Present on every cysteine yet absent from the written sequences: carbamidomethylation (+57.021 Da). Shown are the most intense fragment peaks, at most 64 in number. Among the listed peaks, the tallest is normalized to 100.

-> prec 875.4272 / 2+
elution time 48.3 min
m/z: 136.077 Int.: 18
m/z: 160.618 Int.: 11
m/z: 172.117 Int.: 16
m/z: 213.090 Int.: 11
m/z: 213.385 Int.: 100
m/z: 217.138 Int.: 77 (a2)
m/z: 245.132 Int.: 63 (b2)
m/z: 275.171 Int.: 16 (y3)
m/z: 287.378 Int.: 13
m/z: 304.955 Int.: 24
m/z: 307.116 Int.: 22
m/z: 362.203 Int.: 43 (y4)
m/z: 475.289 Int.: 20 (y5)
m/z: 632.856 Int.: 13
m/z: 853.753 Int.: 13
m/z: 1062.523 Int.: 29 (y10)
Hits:
#1 MLVDTQGTDQWISAGK (90%)
Formula: C75H120N20O26S; Monoisotopic mass: 1748.8403 Da; Mass error: -0.3 ppm; Explained intensity: 51%; Cleavages seen: 5 of 15; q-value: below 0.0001

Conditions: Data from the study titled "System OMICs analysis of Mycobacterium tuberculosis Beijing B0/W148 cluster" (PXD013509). Sample: Mycobacterium tuberculosis. Sample conditions: material: cells; medium: Middlebrook 7H9 with OADC; extract: whole-cell lysate, in-gel trypsin digest. Proteolysis was carried out with trypsin. Spectra were acquired on Q Exactive.